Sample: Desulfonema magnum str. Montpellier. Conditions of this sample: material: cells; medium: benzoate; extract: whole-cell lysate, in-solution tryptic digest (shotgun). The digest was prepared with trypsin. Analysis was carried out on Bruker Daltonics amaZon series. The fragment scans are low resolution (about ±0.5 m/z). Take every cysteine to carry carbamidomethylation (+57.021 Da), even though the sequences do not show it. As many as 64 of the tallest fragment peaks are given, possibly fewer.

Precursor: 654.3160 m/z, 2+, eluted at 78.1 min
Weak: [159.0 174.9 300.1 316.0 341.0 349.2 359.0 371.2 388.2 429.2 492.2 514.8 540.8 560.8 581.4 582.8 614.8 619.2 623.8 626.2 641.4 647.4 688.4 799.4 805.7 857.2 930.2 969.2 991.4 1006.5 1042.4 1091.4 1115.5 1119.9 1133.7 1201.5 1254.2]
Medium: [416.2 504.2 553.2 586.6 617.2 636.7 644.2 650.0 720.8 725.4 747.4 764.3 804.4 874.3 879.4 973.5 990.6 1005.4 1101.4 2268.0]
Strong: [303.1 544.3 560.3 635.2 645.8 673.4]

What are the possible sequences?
{"TSEWMEQIQR": "99%"}

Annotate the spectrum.
imm W = 159.0; y1 = 174.9; b3-H2O = 300.1; y2 = 303.1; y3 = 416.2; b4 = 504.2; y4 = 544.3; y8(2+) = 560.3; b5-H2O = 617.2; b5 = 635.2; p-H2O(2+) = 645.8; y5 = 673.4; b6 = 764.3; y6 = 804.4; b7-H2O = 874.3; y7-NH3 = 973.5; y7 = 990.6; y7 iso1 = 991.4; b8 = 1005.4; b8 iso1 = 1006.5; b9-H2O = 1115.5; b9 = 1133.7

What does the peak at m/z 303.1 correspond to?
At m/z 303.1 the ion is y2, which denotes the last 2 residues (QR), charge 1+.

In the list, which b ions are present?
b4, b5, b6, b8 and b9.

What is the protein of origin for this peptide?
Methyltransferase, TsaA-like (dnm_086750, A0A975BWT1), residues 167 to 176.

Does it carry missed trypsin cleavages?
No missed sites.